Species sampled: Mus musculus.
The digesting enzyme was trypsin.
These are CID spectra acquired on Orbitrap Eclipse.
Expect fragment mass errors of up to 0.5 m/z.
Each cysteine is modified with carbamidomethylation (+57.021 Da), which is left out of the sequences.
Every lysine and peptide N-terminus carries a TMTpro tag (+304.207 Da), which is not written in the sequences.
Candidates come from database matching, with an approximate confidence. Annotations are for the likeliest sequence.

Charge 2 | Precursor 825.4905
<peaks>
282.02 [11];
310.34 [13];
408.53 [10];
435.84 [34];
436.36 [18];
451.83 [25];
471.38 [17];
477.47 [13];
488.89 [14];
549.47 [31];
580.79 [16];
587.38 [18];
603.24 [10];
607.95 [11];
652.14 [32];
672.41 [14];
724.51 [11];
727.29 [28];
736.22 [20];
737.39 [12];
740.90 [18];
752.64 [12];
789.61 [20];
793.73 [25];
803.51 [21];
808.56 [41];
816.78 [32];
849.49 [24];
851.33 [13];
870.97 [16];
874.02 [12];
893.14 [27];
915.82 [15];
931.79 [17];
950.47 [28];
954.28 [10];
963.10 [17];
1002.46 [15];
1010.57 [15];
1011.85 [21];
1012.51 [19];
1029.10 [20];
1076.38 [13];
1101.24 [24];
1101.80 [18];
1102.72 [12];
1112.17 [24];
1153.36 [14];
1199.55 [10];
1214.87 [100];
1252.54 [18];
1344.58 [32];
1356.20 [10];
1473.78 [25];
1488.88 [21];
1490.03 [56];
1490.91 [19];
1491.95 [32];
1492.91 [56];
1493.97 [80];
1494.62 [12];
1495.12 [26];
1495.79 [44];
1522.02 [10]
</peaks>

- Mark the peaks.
  587.38  y5
1101.80  y9
1214.87  y10 +L
607.95  y10^2
436.36  b1 +M
549.47  b2 +L
849.49  b4 +WN
950.47  b5 +T
471.38  y4-NH3
816.78  precursor-H2O^2
1102.72  y9 isotope

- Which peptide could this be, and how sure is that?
  MLWNTIVSIIR (confident)

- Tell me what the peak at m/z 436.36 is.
  Peak m/z 436.36 -> b1: the first residue (M), charge 1+.